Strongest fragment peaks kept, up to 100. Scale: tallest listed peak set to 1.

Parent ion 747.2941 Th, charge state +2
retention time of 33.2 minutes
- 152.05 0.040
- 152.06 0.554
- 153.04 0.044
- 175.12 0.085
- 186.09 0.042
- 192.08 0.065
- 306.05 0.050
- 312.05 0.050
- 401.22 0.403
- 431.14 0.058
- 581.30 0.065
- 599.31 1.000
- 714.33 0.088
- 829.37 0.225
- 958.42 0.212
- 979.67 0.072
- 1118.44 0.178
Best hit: SGSGSC[+57.0215]EDDPTPER
Reliability: 0.99
Modifications: carbamidomethylation on C6; Matched intensity: 67%; Bond coverage: 6 of 13; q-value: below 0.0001
What each peak is: y1 (175.12), y3 (401.22), y5 (599.31), y7 (829.37), y8 (958.42), y9 (1118.44), y5-H2O (581.30)

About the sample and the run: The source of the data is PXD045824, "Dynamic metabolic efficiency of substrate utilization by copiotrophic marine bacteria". Organisms in this study: Alteromonas macleodii and Ruegeria pomeroyi DSS-3. For digestion, trypsin was used. The instrument in this experiment was Orbitrap Fusion.